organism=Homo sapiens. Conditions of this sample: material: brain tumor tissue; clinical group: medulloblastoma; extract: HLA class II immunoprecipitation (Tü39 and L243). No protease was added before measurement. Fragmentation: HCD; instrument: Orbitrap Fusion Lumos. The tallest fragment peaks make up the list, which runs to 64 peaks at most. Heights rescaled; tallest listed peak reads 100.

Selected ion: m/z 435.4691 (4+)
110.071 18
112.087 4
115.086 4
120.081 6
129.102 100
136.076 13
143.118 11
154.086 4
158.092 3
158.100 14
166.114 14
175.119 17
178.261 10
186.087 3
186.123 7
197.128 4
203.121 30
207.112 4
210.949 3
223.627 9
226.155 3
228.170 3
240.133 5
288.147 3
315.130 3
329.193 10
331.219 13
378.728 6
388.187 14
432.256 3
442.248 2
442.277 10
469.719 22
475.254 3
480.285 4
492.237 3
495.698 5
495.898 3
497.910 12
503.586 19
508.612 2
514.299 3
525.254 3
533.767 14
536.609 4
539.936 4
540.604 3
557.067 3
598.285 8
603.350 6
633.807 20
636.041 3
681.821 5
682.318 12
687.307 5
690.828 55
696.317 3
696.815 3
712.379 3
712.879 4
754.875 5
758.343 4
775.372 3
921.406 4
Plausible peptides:
* MVKNAEKYAEEDRR, almost certain
Formula: C72H119N23O25S
Intensity explained: 53%
Cleavages seen: 12 of 13
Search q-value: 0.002
Protein: Stress-70 protein, mitochondrial (HSPA9, P38646)
Residues whose order the peaks leave open: A9-E10
Fragment assignments:
110.071 18 none
112.087 4 immonium R-17
115.086 4 none
120.081 6 none
129.102 100 none
136.076 13 immonium Y
143.118 11 none
154.086 4 none
158.092 3 y1-17
158.100 14 none
166.114 14 y2^2+
175.119 17 y1
178.261 10 none
186.087 3 int(NA)
186.123 7 none
197.128 4 none
203.121 30 a2
207.112 4 none
210.949 3 none
223.627 9 y3^2+
226.155 3 none
228.170 3 int(VK)
240.133 5 none
288.147 3 y4^2+
315.130 3 int(NAE)
329.193 10 none
331.219 13 y2
378.728 6 none
388.187 14 y6^2+
432.256 3 none
442.248 2 none
442.277 10 none
469.719 22 y7^2+
475.254 3 none
480.285 4 none
492.237 3 none
495.698 5 none
495.898 3 none
497.910 12 none
503.586 19 y12^3+
508.612 2 none
514.299 3 none
525.254 3 y8-17^2+
533.767 14 y8^2+
536.609 4 y13^3+
539.936 4 none
540.604 3 none
557.067 3 none
598.285 8 y9^2+
603.350 6 none
633.807 20 y10^2+
636.041 3 none
681.821 5 y11-18^2+
682.318 12 y11-17^2+
687.307 5 y5-17
690.828 55 y11^2+
696.317 3 b12-17^2+
696.815 3 b12-17^2+ iso1
712.379 3 none
712.879 4 none
754.875 5 y12^2+
758.343 4 y6-17
775.372 3 y6
921.406 4 y7-17